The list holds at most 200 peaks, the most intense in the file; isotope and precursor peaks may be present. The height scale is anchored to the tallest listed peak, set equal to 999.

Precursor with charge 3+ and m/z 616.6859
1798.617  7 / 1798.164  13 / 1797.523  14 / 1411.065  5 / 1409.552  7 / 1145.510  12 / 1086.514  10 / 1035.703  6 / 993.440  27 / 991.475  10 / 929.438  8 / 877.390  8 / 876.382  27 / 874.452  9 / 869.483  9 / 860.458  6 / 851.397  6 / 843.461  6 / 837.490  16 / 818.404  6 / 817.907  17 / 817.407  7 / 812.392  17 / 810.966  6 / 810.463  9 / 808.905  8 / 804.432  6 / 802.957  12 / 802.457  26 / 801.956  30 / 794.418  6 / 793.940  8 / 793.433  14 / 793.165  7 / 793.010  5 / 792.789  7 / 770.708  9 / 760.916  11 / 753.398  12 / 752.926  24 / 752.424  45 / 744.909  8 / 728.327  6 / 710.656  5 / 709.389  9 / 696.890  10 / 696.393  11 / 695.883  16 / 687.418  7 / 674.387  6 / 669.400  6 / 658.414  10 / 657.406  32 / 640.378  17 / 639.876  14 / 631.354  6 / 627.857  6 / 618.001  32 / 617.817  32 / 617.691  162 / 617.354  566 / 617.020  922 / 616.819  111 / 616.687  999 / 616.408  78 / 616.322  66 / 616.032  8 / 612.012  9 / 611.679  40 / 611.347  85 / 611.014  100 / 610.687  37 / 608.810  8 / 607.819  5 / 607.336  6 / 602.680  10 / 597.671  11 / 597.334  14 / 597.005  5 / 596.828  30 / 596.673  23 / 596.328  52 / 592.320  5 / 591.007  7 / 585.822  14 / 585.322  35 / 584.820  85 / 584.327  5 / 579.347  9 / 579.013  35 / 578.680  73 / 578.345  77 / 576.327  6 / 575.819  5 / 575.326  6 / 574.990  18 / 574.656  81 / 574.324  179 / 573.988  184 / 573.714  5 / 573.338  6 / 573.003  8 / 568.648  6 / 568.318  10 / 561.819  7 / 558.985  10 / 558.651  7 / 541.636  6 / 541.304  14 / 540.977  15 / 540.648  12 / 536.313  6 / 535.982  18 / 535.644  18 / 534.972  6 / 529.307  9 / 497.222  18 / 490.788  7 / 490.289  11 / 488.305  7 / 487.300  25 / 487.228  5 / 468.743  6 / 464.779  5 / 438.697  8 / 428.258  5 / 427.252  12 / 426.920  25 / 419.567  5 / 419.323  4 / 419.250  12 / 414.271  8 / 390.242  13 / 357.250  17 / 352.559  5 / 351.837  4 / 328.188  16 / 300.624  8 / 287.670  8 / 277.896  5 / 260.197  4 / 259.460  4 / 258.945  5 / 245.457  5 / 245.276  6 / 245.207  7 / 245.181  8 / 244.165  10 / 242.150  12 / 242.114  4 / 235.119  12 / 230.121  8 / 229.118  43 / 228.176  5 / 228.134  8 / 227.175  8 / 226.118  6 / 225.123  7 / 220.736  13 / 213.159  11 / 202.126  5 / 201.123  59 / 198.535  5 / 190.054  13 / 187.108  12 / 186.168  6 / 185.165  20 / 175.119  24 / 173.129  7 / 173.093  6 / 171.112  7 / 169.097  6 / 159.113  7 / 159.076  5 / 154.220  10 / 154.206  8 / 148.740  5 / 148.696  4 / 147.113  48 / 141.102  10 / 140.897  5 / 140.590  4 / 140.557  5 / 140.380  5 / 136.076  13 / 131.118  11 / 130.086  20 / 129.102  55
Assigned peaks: 129.102 y1-H2O | 130.086 y1-NH3 | 147.113 y1 | 159.113 y3++ | 201.123 a2 | 202.126 a2 isotope | 229.118 b2 | 230.121 b2 isotope | 328.188 b3 | 414.271 y4 | 490.289 b8++ | 490.788 b8++ isotope | 540.648 y14+++ | 561.819 y10++ | 578.345 y15+++ | 578.680 y15+++ isotope | 579.013 y15+++ 2nd isotope | 579.347 y15+++ 3rd isotope | 596.328 b10++ | 596.828 b10++ isotope | 597.334 b10++ 2nd isotope | 610.687 p-H2O+++ | 611.014 p-NH3+++ | 611.347 p-NH3+++ isotope | 611.679 p-NH3+++ 2nd isotope | 612.012 p-NH3+++ 3rd isotope | 616.687 p+++ | 617.020 p+++ isotope | 617.354 p+++ 2nd isotope | 617.691 p+++ 3rd isotope | 631.354 y11-NH3++ | 639.876 y11++ | 640.378 y6-NH3 | 657.406 y6 | 658.414 y6 isotope | 695.883 y12-NH3++ | 709.389 b6-NH3 | 752.424 y13-NH3++ | 752.926 y13-NH3++ isotope | 793.433 b14-NH3++ | 793.940 b14-NH3++ isotope | 801.956 y14-NH3++ | 802.457 y14-NH3++ isotope | 802.957 y14-NH3++ 2nd isotope | 810.463 y14++ | 810.966 y14++ isotope | 869.483 y8
What it could be: {"DLVIERPRPDSRPAVK": 0.99}
PTMs: none | Explained intensity: 65% | Cleavages seen: 10 of 15 | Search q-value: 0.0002 | Species: Homo sapiens | Stretches of unproven order: I4-E5, P7-R8, P9-D10, S11-R12, A14-V15

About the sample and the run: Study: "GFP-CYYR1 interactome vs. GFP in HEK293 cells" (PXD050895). The analysed material came from Homo sapiens. The study asks which proteins interact with the previously uncharacterised protein CYYR1. HEK293 cells were transfected with GFP-CYYR1 or GFP alone, and lysates were purified on GFP-Trap resin and compared by label-free quantitative proteomics, with five biological replicates per condition. Sample conditions: strain: HEK293; material: cell lysate; extract: GFP-Trap affinity pull-down. Digestion of the proteins employed trypsin. Fragmentation: HCD; instrument: Q Exactive HF-X.